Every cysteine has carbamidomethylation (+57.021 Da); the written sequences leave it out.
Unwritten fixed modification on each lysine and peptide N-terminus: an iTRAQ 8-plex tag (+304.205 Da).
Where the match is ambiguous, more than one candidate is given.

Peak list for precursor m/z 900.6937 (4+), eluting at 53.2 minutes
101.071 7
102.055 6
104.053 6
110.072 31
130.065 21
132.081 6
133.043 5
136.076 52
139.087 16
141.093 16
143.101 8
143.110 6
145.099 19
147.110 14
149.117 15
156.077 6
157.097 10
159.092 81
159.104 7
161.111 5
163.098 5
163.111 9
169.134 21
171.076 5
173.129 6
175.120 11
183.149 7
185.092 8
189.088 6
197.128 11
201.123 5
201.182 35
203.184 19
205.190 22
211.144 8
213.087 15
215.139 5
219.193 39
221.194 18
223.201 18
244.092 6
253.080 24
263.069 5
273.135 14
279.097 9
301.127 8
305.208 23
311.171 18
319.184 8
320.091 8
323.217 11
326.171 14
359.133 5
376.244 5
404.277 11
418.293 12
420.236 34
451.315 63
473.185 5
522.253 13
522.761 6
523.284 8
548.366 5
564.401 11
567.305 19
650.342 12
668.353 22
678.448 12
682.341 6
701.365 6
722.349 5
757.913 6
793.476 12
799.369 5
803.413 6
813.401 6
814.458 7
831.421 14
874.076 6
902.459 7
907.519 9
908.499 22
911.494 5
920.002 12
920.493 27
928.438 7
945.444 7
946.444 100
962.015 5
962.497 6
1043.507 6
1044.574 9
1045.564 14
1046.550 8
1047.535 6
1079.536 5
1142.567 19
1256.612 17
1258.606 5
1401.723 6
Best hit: DFTYDPVNWGDM[+15.9949]PDLINELHNDNIK [99%]
Modified residues: oxidation on M12
Monoisotopic mass: 3598.7500 Da
Intensity explained: 52%
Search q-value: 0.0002
Species: Penaeus vannamei
Measured neutral mass: 3598.746 Da
Residues the ladder does not order: G10-M12, P13-L19
Peak labels: 451.315 y1+, 564.401 y2+, 678.448 y3+, 793.476 y4+, 907.519 y5+, 1044.574 y6+, 920.002 y13++, 1079.536 y16++, 420.236 b1+, 567.305 b2+, 668.353 b3+, 831.421 b4+, 946.444 b5+, 1043.507 b6+, 1142.567 b7+, 1256.612 b8+, 911.494 y13-NH3++, 1047.535 y16-CH4SO++, 650.342 b3-H2O+, 813.401 b4-H2O+, 928.438 b5-H2O+, 169.134 int. PV-CO, 185.092 int. DP-CO, 197.128 int. PV, 213.087 int. DP, 244.092 int. NE, 263.069 int. DM[+15.9949], 273.135 int. NW-CO, 279.097 int. YD, 301.127 int. NW, 311.171 int. PVN, 320.091 int. GDM[+15.9949], 326.171 int. PDL, 359.133 int. WGD, 682.341 int. PDLINE, 102.055 imm E, 104.053 imm M, 110.072 imm H, 136.076 imm Y, 159.092 imm W

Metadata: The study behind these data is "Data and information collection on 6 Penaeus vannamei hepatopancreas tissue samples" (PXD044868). Sample source (organism): Penaeus vannamei. The sample: material: hepatopancreas; treatment: white spot syndrome virus infection; time: 12 h post infection. The peptides result from digestion with trypsin. The mass spectrometer was Q Exactive HF.